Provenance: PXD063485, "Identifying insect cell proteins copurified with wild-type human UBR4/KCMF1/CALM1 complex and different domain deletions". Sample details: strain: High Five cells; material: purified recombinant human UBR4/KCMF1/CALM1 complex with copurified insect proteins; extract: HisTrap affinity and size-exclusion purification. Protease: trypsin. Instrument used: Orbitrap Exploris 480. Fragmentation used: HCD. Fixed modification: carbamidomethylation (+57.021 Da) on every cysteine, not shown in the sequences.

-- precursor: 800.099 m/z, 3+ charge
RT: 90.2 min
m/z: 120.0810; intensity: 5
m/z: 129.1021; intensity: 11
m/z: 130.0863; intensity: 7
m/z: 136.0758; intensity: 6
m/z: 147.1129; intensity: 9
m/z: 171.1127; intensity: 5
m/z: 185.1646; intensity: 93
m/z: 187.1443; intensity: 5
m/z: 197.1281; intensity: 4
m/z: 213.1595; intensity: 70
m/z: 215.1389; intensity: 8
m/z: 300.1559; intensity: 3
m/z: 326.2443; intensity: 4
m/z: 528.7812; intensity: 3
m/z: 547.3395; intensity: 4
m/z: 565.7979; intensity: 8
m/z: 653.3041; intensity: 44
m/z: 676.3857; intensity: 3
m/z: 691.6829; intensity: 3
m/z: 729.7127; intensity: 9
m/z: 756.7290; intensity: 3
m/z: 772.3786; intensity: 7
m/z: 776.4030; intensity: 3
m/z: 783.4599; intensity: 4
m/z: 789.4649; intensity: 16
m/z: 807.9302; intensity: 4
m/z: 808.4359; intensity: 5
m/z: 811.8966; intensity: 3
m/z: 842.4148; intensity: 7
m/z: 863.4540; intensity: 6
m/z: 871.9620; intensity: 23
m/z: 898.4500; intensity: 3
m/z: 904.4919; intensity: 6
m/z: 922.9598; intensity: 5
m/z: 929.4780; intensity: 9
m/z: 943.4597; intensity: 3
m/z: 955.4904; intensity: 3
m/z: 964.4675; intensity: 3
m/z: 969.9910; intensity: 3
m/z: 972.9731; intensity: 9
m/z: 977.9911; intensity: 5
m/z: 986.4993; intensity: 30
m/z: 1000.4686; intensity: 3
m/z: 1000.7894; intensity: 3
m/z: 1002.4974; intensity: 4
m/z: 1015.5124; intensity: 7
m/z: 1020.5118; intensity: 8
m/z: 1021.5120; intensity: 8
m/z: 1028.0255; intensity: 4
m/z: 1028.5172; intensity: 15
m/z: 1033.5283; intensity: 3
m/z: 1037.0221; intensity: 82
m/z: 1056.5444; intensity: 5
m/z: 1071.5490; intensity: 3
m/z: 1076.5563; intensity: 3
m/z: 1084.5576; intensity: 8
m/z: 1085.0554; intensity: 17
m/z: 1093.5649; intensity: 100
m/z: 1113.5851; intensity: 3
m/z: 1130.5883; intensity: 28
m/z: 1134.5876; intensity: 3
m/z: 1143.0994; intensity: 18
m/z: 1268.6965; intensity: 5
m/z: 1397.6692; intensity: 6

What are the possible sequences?
IVITNDQNRLTPEDIERMIK
Certainty: near certain, 99%
Lower-ranked matches: -

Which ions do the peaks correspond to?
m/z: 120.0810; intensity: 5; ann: ?
m/z: 129.1021; intensity: 11; ann: y1-H2O
m/z: 130.0863; intensity: 7; ann: y1-NH3
m/z: 136.0758; intensity: 6; ann: ?
m/z: 147.1129; intensity: 9; ann: y1
m/z: 171.1127; intensity: 5; ann: ?
m/z: 185.1646; intensity: 93; ann: a2
m/z: 187.1443; intensity: 5; ann: int. IT-CO
m/z: 197.1281; intensity: 4; ann: int. IT-H2O
m/z: 213.1595; intensity: 70; ann: b2
m/z: 215.1389; intensity: 8; ann: int. IT
m/z: 300.1559; intensity: 3; ann: ?
m/z: 326.2443; intensity: 4; ann: b3
m/z: 528.7812; intensity: 3; ann: ?
m/z: 547.3395; intensity: 4; ann: y4
m/z: 565.7979; intensity: 8; ann: y9²⁺
m/z: 653.3041; intensity: 44; ann: ?
m/z: 676.3857; intensity: 3; ann: y5
m/z: 691.6829; intensity: 3; ann: y17³⁺
m/z: 729.7127; intensity: 9; ann: ?
m/z: 756.7290; intensity: 3; ann: ?
m/z: 772.3786; intensity: 7; ann: ?
m/z: 776.4030; intensity: 3; ann: ?
m/z: 783.4599; intensity: 4; ann: ?
m/z: 789.4649; intensity: 16; ann: y6
m/z: 807.9302; intensity: 4; ann: y13²⁺
m/z: 808.4359; intensity: 5; ann: y13²⁺+i
m/z: 811.8966; intensity: 3; ann: ?
m/z: 842.4148; intensity: 7; ann: ?
m/z: 863.4540; intensity: 6; ann: y14-NH3²⁺
m/z: 871.9620; intensity: 23; ann: y14²⁺
m/z: 898.4500; intensity: 3; ann: ?
m/z: 904.4919; intensity: 6; ann: y7
m/z: 922.9598; intensity: 5; ann: ?
m/z: 929.4780; intensity: 9; ann: y15²⁺
m/z: 943.4597; intensity: 3; ann: ?
m/z: 955.4904; intensity: 3; ann: ?
m/z: 964.4675; intensity: 3; ann: ?
m/z: 969.9910; intensity: 3; ann: ?
m/z: 972.9731; intensity: 9; ann: ?
m/z: 977.9911; intensity: 5; ann: y16-NH3²⁺
m/z: 986.4993; intensity: 30; ann: y16²⁺
m/z: 1000.4686; intensity: 3; ann: ?
m/z: 1000.7894; intensity: 3; ann: ?
m/z: 1002.4974; intensity: 4; ann: ?
m/z: 1015.5124; intensity: 7; ann: ?
m/z: 1020.5118; intensity: 8; ann: ?
m/z: 1021.5120; intensity: 8; ann: ?
m/z: 1028.0255; intensity: 4; ann: y17-H2O²⁺
m/z: 1028.5172; intensity: 15; ann: y17-NH3²⁺
m/z: 1033.5283; intensity: 3; ann: y8
m/z: 1037.0221; intensity: 82; ann: y17²⁺
m/z: 1056.5444; intensity: 5; ann: ?
m/z: 1071.5490; intensity: 3; ann: ?
m/z: 1076.5563; intensity: 3; ann: ?
m/z: 1084.5576; intensity: 8; ann: y18-H2O²⁺
m/z: 1085.0554; intensity: 17; ann: y18-NH3²⁺
m/z: 1093.5649; intensity: 100; ann: y18²⁺
m/z: 1113.5851; intensity: 3; ann: ?
m/z: 1130.5883; intensity: 28; ann: y9
m/z: 1134.5876; intensity: 3; ann: y19-NH3²⁺
m/z: 1143.0994; intensity: 18; ann: y19²⁺
m/z: 1268.6965; intensity: 5; ann: b11
m/z: 1397.6692; intensity: 6; ann: ?